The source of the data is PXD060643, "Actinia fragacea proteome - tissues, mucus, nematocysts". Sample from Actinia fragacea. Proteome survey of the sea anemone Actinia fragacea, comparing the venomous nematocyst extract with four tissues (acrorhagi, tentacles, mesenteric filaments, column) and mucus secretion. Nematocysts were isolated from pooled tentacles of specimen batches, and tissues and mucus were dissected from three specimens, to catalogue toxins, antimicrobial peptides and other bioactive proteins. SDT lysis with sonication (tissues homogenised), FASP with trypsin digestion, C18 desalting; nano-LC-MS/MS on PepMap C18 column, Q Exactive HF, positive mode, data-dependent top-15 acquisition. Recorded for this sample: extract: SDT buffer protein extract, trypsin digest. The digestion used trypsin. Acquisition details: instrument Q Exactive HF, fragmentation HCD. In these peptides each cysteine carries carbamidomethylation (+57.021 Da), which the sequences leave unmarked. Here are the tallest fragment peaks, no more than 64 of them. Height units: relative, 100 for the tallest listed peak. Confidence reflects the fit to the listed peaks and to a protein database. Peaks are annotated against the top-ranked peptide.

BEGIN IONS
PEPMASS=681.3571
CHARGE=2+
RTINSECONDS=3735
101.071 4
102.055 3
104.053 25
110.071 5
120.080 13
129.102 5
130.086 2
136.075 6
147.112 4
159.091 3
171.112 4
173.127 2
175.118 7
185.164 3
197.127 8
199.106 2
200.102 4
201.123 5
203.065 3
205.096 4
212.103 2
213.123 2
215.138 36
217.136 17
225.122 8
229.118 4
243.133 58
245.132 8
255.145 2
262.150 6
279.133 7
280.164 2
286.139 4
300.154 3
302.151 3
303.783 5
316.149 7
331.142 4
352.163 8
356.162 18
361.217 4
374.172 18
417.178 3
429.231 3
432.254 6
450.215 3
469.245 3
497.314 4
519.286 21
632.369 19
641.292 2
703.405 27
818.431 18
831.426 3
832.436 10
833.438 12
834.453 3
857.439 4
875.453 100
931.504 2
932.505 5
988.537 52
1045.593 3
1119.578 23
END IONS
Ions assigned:
m/z 175.12: y1 +R
m/z 262.15: y2 +S
m/z 361.22: y3 +V
m/z 432.25: y4 +A
m/z 519.29: y5 +S
m/z 632.37: y6 +L
m/z 703.41: y7 +A
m/z 818.43: y8 +D
m/z 875.45: y9 +G
m/z 988.54: y10 +L
m/z 1119.58: y11 +M
m/z 243.13: b2 +EL
m/z 374.17: b3 +M
m/z 857.44: y9-H2O
m/z 225.12: b2-H2O
m/z 356.16: b3-H2O
m/z 469.25: b4-H2O
m/z 641.29: b6-H2O
m/z 102.06: a1
m/z 215.14: a2
m/z 171.11: int(LG)
m/z 173.13: int(LS-CO)
m/z 201.12: int(LS)
m/z 217.14: int(LM-CO)
m/z 245.13: int(LM)
m/z 286.14: int(LGD)
m/z 300.15: int(DAL)
m/z 302.15: int(MLG)
m/z 417.18: int(MLGD)
m/z 104.05: M immonium
Proposed sequence: ELMLGDALSAVSR
Confidence in the match: 0.99
Chemical formula: C57H100N16O20S
Monoisotopic mass: 1360.7021 Da
Precursor error: -1.8 ppm
Intensity explained: 76%
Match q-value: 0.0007
Protein: Deleted in malignant brain tumors 1 protein-like (LOC116299620, A0A6P8IDD0)
Stretches of unproven order: E1-L2